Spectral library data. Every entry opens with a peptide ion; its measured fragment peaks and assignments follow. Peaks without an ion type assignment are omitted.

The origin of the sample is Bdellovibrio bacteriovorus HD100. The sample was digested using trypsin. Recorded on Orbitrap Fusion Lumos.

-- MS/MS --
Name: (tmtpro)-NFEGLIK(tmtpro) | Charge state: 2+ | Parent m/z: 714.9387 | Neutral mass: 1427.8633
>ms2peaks
305.214 (rel. 21) <intact tag>
334.139 (rel. 4) <FEG internal>
391.261 (rel. 7) <a1+>
419.258 (rel. 55) <b1+>
451.320 (rel. 100) <y1+>
538.330 (rel. 17) <a2+>
564.404 (rel. 55) <y2+>
566.326 (rel. 31) <b2+>
667.373 (rel. 16) <a3+>
677.488 (rel. 20) <y3+>
678.340 (rel. 3) <b3-NH3+>
695.368 (rel. 60) <b3+>
705.938 (rel. 10) <prec-H2O++>
706.427 (rel. 25) <prec-NH3++>
734.508 (rel. 62) <y4+>
752.389 (rel. 55) <b4+>
837.478 (rel. 29) <a5+>
845.542 (rel. 5) <y5-H2O+>
863.553 (rel. 25) <y5+>
865.473 (rel. 97) <b5+>
950.563 (rel. 12) <a6+>
961.532 (rel. 4) <b6-NH3+>
978.557 (rel. 67) <b6+>
1010.624 (rel. 26) <y6+>
Match confidence: secure

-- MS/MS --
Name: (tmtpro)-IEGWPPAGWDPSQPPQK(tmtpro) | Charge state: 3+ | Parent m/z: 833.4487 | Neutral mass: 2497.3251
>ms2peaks
226.118 (rel. 5) <QP internal>
266.150 (rel. 5) <PPA internal>
295.139 (rel. 9) <PSQ-H2O internal>
305.215 (rel. 6) <intact tag>
313.149 (rel. 12) <PSQ internal>
323.171 (rel. 9) <QPP internal>
330.204 (rel. 6) <y3-NH3++>
338.719 (rel. 38) <y3++>
387.245 (rel. 100) <y4++>
390.304 (rel. 4) <a1+>
418.299 (rel. 12) <b1+>
451.319 (rel. 28) <y1+>
527.222 (rel. 9) <PAGWD internal>
543.317 (rel. 5) <y7++>
547.343 (rel. 7) <b2+>
562.353 (rel. 4) <y2-NH3+>
579.378 (rel. 14) <y2+>
604.362 (rel. 28) <b3+>
624.276 (rel. 48) <PPAGWD internal>
676.431 (rel. 41) <y3+>
762.446 (rel. 37) <a4+>
773.483 (rel. 98) <y4+>
790.440 (rel. 79) <b4+>
884.518 (rel. 5) <y5-NH3+>
887.494 (rel. 5) <b5+>
1055.583 (rel. 7) <b7+>
1085.627 (rel. 6) <y7+>
1112.611 (rel. 5) <b8+>
1413.712 (rel. 10) <b10+>
Match confidence: secure